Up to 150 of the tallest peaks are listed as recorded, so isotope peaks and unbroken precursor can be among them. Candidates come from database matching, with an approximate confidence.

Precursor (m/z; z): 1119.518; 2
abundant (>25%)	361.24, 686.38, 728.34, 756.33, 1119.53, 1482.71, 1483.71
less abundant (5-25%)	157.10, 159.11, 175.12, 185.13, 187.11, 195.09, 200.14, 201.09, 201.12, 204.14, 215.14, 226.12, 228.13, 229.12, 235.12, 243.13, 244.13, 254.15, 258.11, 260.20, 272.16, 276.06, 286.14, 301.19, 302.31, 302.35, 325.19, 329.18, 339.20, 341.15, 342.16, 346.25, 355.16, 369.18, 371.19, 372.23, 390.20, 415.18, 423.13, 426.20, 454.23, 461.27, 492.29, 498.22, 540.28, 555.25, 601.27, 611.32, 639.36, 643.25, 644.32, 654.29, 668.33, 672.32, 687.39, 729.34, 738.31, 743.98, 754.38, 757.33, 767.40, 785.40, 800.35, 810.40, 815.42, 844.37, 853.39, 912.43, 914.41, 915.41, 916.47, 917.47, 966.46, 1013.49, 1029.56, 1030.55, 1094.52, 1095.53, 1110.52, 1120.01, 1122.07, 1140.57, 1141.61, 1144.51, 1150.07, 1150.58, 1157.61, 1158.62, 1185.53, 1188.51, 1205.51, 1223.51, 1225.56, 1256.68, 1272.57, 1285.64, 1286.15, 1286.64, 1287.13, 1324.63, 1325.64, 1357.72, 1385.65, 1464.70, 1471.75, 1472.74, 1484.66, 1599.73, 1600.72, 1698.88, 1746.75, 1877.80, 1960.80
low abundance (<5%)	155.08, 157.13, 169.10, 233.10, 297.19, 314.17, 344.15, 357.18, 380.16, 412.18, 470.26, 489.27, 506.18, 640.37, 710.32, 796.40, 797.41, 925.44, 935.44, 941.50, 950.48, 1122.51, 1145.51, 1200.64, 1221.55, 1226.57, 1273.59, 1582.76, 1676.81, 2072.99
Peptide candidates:
- ALDDFGHPLQMVC(cam)DFMTIK - 99%
Monoisotopic mass: 2237.0319 Da; Matched intensity: 49%; Taxon: Giardia duodenalis; Measured neutral mass: 2237.021 Da
Marked peaks: 260.20 [y2]; 361.24 [y3]; 492.29 [y4]; 639.36 [y5]; 754.38 [y6]; 914.41 [y7]; 1013.49 [y8]; 1144.51 [y9]; 1272.57 [y10]; 1385.65 [y11]; 1482.71 [y12]; 810.40 [y13++]; 1676.81 [y14]; 912.43 [y15++]; 185.13 [b2]; 415.18 [b4]; 756.33 [b7]; 853.39 [b8]; 966.46 [b9]; 1094.52 [b10]; 1225.56 [b11]; 1324.63 [b12]; 1484.66 [b13]; 800.35 [b14++]; 1746.75 [b15]; 1877.80 [b16]; 1464.70 [y12-H2O]; 601.27 [b6-H2O]; 738.31 [b7-H2O]; 654.29 [b12-NH3++]; 1960.80 [b17-H2O]; 157.13 [a2]; 272.16 [a3]; 728.34 [a7]; 1110.52 [precursor-H2O++]; 1119.53 [precursor++]; 195.09 [int(GH)]; 201.12 [int(LD-CO)]; 215.14 [int(TI)]; 229.12 [int(LD)]; 233.10 [int(MT)]; 235.12 [int(HP)]; 276.06 [int(C(cam)D)]; 339.20 [int(PLQ)]; 342.16 [int(FGH)]; 423.13 [int(C(cam)DF)]; 729.34 [int(PLQMVC(cam))]; 757.33 [b7 13C]; 915.41 [y7 13C]; 1095.53 [b10 13C]; 1145.51 [y9 13C]; 1226.57 [b11 13C]; 1325.64 [b12 13C]; 1483.71 [y12 13C]

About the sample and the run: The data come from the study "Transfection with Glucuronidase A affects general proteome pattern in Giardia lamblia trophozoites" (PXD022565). The sample material stems from Giardia duodenalis assemblage B. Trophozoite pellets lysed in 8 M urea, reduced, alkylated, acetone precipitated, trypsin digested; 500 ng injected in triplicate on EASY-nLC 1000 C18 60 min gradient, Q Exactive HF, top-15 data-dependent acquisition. For digestion, trypsin was used. Fragmentation: HCD; instrument: Q Exactive HF.